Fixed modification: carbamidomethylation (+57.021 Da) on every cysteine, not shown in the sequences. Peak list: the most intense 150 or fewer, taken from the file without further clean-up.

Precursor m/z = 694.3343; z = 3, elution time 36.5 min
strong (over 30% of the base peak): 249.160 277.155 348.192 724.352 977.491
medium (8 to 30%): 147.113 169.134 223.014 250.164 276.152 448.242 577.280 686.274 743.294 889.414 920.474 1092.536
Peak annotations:
a2	249.16
b2	277.16
y6	724.35
b3	348.19
y9	977.49
a2+i	250.16
y8	920.47
y4	448.24
y1	147.11
y2	276.15
y5	577.28
y10	1092.54
Sequence: YIAAPSGSQNDGPVFETAEK
Estimated confidence: 0.99
Chemical formula: C91H137N23O33
Share of listed intensity explained: 86%
Backbone bonds with an ion: 10 of 19
From protein: MGS-like domain-containing protein (SMACR_05730, A0A8S8ZBR0)
Residues: 560-579

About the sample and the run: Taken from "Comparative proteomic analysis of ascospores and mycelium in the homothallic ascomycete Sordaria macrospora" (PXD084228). Sample species: Sordaria macrospora. Cleaved with trypsin. Acquired on Q Exactive HF with HCD.